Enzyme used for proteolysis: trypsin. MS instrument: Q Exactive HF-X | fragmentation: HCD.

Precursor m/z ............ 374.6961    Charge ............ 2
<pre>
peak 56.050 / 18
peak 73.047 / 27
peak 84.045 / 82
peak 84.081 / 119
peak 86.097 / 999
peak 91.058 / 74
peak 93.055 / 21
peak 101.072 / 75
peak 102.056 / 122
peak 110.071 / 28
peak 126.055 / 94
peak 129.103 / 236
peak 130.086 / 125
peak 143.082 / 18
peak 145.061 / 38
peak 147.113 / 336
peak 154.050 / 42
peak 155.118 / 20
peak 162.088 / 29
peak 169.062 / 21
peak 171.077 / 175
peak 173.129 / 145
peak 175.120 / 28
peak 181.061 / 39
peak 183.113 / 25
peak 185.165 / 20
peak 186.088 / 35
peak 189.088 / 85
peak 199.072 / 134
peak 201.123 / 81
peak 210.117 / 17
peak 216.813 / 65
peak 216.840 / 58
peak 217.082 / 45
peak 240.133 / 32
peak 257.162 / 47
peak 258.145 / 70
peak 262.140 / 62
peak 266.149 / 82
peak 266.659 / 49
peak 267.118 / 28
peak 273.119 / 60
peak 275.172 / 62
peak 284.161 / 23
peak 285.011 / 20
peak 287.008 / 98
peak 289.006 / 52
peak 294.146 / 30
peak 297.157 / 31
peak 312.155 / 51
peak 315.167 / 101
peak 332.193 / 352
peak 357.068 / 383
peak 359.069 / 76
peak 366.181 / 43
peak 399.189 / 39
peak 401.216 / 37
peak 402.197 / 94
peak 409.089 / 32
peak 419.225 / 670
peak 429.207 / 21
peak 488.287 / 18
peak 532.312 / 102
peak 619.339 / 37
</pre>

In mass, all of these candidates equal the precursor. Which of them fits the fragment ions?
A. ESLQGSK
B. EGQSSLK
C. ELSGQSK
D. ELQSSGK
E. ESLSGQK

Choose E, ESLSGQK.

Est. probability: 99%
Marked peaks:
| m/z | ion |
|---|---|
| 147.11 | y1 |
| 275.17 | y2 |
| 332.19 | y3 |
| 419.23 | y4 |
| 210.12 | y4²⁺ |
| 532.31 | y5 |
| 266.66 | y5²⁺ |
| 619.34 | y6 |
| 217.08 | b2 |
| 129.10 | y1-H2O |
| 130.09 | y1-NH3 |
| 257.16 | y2-H2O |
| 258.15 | y2-NH3 |
| 315.17 | y3-NH3 |
| 401.22 | y4-H2O |
| 402.20 | y4-NH3 |
| 199.07 | b2-H2O |
| 312.16 | b3-H2O |
| 399.19 | b4-H2O |
| 102.06 | a1 |
| 189.09 | a2 |
| 366.18 | parent-NH3²⁺ |
| 145.06 | internal SG |
| 173.13 | internal SL-CO |
| 183.11 | internal SL-H2O |
| 186.09 | internal GQ |
| 201.12 | internal SL |
| 273.12 | internal SGQ |
| 84.05 | imm. E-H2O |
| 84.08 | imm. K-NH3 |
| 86.10 | imm. L/I |
| 101.07 | imm. Q |